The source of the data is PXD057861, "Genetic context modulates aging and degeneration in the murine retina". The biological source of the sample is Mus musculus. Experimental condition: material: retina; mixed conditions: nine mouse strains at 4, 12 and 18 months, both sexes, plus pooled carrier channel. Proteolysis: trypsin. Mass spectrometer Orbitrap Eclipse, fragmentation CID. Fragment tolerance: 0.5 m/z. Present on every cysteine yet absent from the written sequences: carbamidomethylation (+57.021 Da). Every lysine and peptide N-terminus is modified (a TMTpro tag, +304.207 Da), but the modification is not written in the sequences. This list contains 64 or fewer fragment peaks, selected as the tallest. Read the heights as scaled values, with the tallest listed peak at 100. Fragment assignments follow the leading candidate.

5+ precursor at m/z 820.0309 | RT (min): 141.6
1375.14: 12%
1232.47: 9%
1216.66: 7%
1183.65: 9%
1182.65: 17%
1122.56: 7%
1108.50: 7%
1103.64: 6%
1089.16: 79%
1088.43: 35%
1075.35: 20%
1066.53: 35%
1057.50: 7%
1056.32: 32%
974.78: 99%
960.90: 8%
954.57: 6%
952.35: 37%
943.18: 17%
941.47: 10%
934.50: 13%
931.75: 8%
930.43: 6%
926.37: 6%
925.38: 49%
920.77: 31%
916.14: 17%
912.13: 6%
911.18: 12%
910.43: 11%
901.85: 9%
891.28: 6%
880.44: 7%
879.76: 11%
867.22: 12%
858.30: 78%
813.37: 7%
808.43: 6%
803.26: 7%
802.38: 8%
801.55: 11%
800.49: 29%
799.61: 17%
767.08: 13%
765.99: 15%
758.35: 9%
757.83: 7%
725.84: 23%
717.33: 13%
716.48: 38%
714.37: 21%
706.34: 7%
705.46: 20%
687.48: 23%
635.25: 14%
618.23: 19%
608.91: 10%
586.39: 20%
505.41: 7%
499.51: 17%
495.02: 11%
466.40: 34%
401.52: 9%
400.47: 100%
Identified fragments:
m/z 400.47: y4+
m/z 401.52: y4+ 13C
m/z 466.40: b6++
m/z 495.02: b7++
m/z 499.51: y5+
m/z 505.41: b2+
m/z 586.39: y6+
m/z 618.23: b3+
m/z 687.48: b4-H2O+
m/z 705.46: b4+
m/z 706.34: b4+ 13C
m/z 714.37: y7+
m/z 716.48: b11++
m/z 800.49: b5-H2O+
m/z 801.55: b5-H2O+ 13C
m/z 813.37: y8+
m/z 867.22: b14++
m/z 931.75: b6+
m/z 941.47: y9+
m/z 974.78: y18++
m/z 1075.35: b18++
m/z 1088.43: y20++
m/z 1103.64: b8+
m/z 1182.65: y22++
m/z 1216.66: b9+
m/z 1232.47: y23++
Match: EALSIIGDINTTTVSTPMPPPVDDSWLQVQSVPAGR - probable
PTMs: only the fixed ones; Calculated mass: 4095.1159 Da; Precursor mass error: +0.5 ppm; Explained intensity: 48%; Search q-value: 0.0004; Source protein: Dynamin-1 (Dnm1, P39053); Residues: 737-772; Precursor neutral mass: 4095.118 Da; Residues the ladder does not order: E1-A2, N10-T11, S15-T16, P17-M18, P19-L27, P33-R36